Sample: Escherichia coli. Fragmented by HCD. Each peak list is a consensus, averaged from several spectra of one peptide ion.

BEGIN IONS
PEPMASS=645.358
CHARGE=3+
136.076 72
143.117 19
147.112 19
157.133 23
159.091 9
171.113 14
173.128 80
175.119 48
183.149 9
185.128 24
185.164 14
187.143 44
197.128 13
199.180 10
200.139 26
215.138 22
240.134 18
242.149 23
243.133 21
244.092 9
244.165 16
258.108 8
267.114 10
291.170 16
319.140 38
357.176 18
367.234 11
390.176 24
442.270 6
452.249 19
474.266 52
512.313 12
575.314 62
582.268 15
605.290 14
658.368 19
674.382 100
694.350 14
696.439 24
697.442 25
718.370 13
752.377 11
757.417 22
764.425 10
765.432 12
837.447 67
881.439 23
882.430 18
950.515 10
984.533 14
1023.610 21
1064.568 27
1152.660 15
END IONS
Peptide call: EKELGSIINLYVTPTTR - 0.99
PTMs: none
Molecular formula: C86H144N22O28
Calculated monoisotopic mass: 1933.0520 Da
Backbone bonds with an ion: 7 of 16
Annotated peaks: y1 (175.119) | y4 (474.266) | y5 (575.314) | y6 (674.382) | y7 (837.447) | y9 (1064.568) | b9 (984.533) | y14-H2O^2 (765.432) | b2-H2O (240.134) | Y immonium (136.076)